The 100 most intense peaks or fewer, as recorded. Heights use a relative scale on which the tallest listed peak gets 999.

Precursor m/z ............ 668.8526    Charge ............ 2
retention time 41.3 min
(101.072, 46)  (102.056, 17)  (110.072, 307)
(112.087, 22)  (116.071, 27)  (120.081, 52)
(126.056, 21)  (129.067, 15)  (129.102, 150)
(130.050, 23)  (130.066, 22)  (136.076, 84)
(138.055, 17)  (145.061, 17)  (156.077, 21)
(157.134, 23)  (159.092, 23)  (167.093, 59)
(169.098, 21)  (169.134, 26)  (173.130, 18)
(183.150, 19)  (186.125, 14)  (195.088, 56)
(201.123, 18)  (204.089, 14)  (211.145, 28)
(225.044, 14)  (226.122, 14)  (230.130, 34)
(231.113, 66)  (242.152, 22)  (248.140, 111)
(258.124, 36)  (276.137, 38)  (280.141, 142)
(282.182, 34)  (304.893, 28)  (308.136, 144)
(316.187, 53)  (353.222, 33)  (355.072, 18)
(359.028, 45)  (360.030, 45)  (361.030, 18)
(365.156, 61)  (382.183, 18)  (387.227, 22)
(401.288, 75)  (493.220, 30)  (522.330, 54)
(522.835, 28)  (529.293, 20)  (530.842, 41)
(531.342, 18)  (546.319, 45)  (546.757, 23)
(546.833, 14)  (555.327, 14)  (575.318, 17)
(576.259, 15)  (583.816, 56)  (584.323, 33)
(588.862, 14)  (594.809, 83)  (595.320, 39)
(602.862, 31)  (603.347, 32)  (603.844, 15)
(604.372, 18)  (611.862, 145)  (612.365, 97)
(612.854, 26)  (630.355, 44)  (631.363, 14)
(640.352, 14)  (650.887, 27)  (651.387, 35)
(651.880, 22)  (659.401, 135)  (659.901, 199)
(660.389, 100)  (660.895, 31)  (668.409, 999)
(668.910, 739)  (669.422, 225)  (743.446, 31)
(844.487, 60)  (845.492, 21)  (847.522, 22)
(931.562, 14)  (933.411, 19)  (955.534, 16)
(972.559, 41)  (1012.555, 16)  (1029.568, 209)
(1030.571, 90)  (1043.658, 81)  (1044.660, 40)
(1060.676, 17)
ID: [Acetyl]-AGHGQTINDRLL
Chance of being right: 99%
Mods: acetylation on the N-terminus
Chemical formula: C56H93N19O19
Calculated monoisotopic mass: 1335.6895 Da
Explained intensity: 23%
Cleavages seen: 8 of 11
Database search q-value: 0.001
Taxon: Hermetia illucens
Residues whose order the peaks leave open: A1-G2, N8-D9
Marked peaks:
* 101.07 = Imm-Q
* 110.07 = Imm-H
* 112.09 = Imm-R-NH3
* 280.14 = a3
* 308.14 = b3
* 365.16 = b4
* 401.29 = y3
* 493.22 = b5
* 546.76 = b10²⁺
* 576.26 = b6-H2O
* 583.82 = y10²⁺
* 584.32 = y10²⁺ M+1
* 630.36 = y5
* 631.36 = y5 M+1
* 743.45 = y6
* 844.49 = y7
* 845.49 = y7 M+1
* 955.53 = y8-NH3
* 972.56 = y8
* 1012.56 = y9-NH3
* 1029.57 = y9
* 1030.57 = y9 M+1

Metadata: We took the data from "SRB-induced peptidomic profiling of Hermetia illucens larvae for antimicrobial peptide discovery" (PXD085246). Organism of origin: Hermetia illucens. Whole larvae collected 24 h after injection were ground in liquid nitrogen and lysed in 8 M urea with protease inhibitor, sonicated and centrifuged; peptides were collected by ultrafiltration and analysed by EASY-nLC 1200 nanoLC-MS/MS on a Q Exactive HF-X. Sample details: material: whole larvae; time: fifth-instar larvae, 24 h after challenge; treatment: untreated control; extract: 8 M urea lysate, ultrafiltration filtrate (peptides). Was there a digestion step? No, the peptides were measured without protease treatment. Measured on Q Exactive HF-X (HCD).